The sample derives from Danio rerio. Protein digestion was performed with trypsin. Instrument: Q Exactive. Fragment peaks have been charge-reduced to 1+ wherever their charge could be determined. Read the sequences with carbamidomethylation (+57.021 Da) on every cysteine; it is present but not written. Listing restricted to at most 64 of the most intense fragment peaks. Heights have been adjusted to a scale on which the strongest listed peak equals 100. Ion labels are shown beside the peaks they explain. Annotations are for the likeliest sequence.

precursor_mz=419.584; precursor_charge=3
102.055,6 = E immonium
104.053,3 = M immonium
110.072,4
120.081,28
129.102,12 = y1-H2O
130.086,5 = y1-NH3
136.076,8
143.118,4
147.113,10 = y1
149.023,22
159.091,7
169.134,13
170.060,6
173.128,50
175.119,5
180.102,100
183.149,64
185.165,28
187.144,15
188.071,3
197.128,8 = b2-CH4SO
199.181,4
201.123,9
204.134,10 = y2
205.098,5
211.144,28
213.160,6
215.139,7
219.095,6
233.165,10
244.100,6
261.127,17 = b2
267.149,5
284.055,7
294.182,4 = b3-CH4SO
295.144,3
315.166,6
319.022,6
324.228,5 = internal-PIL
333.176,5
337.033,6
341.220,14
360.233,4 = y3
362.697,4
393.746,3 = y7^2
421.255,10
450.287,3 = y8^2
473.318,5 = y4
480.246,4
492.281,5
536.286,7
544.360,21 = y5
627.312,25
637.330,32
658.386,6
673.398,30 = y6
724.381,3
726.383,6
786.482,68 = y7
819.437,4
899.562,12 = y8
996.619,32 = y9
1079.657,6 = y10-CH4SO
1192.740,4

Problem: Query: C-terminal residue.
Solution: Lysine, i.e. K.

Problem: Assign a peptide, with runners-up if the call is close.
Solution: LM(+15.99)PILEAIRGK (0.99)

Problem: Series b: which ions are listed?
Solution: b2.

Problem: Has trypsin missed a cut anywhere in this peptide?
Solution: 1, on the C-terminal side of R9.

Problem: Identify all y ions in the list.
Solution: y1, y2, y3, y4, y5, y6, y7, y8 and y9.

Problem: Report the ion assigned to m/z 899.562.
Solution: Assignment for m/z 899.562: y8, i.e. the last 8 residues (ILEAIRGK), charge 1+.